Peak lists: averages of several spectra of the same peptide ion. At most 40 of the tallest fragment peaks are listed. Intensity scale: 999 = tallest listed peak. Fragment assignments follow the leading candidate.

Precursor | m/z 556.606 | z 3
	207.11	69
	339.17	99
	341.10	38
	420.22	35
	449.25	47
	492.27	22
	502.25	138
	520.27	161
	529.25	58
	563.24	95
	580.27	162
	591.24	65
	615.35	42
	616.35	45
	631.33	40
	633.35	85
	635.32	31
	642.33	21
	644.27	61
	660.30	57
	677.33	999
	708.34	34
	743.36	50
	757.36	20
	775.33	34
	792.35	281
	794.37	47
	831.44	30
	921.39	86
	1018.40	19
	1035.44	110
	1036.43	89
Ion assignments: a2 = 207.11; y5^2+ = 339.17; a5 = 492.27; b5-H2O = 502.25; b5 = 520.27; y4-NH3 = 563.24; y4 = 580.27; b6-H2O = 615.35; b6 = 633.35; y5-NH3 = 660.30; y5 = 677.33; y12-H2O^2+ = 708.34; y6-NH3 = 775.33; y6 = 792.35; y7 = 921.39; y8-NH3 = 1018.40; y8 = 1035.44; y8 isotope = 1036.43
Putative peptide: AYITALNEDPNQYR
Assignment confidence: 0.99
Chemical formula: C73H110N20O25; Calculated mass: 1666.7951 Da; Intensity explained: 81%; Order not shown by the fragments: A1-A5, N11-R14

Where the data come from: Organism of origin: Zea mays. Peptides were fragmented with CID.